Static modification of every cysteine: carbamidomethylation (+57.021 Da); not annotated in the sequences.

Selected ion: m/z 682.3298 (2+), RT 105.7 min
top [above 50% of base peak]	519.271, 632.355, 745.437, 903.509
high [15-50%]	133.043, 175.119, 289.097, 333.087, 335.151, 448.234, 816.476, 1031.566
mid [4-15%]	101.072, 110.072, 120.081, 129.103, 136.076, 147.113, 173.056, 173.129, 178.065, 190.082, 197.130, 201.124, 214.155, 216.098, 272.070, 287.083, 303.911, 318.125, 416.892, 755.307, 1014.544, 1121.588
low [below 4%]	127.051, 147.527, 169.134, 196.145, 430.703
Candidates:
  GDCQSALLALCR [99%]
Elemental formula: C54H94N18O19S2
Calculated monoisotopic mass: 1362.6384 Da
Error: +4.9 ppm
Matched intensity: 81%
Bond coverage: 10 of 11
Protein: Annexin A9 (ANXA9, O76027)
Order taken from the database: G1-D2
Peak assignments: 175.119 is y1, 335.151 is y2, 448.234 is y3, 519.271 is y4, 632.355 is y5, 745.437 is y6, 816.476 is y7, 903.509 is y8, 1031.566 is y9, 173.056 is b2, 333.087 is b3, 318.125 is y2-NH3, 1014.544 is y9-NH3, 216.098 is internal-QS, 289.097 is internal-CQ, 101.072 is immonium Q, 133.043 is immonium C(cam)

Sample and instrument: The sample was sourced from Homo sapiens. Peptides were generated by digestion with trypsin. Fragmentation mode: HCD.